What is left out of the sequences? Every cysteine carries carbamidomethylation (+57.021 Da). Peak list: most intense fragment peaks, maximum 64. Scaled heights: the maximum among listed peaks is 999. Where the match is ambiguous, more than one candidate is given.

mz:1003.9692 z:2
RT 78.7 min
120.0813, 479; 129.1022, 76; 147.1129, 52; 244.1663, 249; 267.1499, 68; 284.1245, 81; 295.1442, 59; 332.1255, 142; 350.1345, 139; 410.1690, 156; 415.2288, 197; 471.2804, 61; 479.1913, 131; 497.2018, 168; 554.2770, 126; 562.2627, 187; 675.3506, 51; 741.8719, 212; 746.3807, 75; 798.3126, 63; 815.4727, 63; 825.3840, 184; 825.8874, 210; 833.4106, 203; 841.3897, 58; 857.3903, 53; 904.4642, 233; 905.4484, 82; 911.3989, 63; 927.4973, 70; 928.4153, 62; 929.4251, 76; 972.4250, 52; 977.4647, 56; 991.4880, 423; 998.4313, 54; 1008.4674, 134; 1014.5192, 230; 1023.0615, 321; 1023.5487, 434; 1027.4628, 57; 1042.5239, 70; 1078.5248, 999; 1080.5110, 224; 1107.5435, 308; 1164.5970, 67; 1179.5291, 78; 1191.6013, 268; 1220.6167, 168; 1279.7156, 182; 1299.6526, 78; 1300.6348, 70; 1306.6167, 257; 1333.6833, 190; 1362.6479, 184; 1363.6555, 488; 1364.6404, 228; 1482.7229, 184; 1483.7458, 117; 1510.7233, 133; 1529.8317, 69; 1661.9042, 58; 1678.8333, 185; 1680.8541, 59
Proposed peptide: FFDSFGN(deam)LSSASAIM(ox)GNPK (98%)
Molecular formula: C89H131N21O30S; Mass error: +7.3 ppm; Explained intensity: 54%; Bonds covered: 16 of 18; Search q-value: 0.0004
Peak labels:
y_11+	1078.52
y_14+	1363.66
immonium F	120.08
y_10+	991.49
y_12+	1191.60
y_13+	1306.62
y_2+	244.17
y_9+	904.46
y_11-CH4SO+	1014.52
y_8+	833.41
y_4+	415.23
y_5+	562.26
b_4+	497.20
b_3+	410.17
int(FDS-H2O)	332.13
int(FDS)	350.13
y_15+	1510.72
b_4-H2O+	479.19
y_14-CH4SO+	1299.65
y_1-H2O+	129.10
y_7+	746.38
a_2+	267.15
b_7-H2O+	798.31
b_8-H2O+	911.40
b_2+	295.14
b_9-H2O+	998.43
y_1+	147.11
y_6+	675.35

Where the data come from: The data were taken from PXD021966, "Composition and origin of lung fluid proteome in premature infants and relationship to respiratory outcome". The biological material was derived from Homo sapiens. Conditions of this sample: material: tracheal aspirate; clinical group: intubated premature infant with lung injury. For digestion, trypsin was used. Fragmentation by HCD; spectra measured on Q Exactive.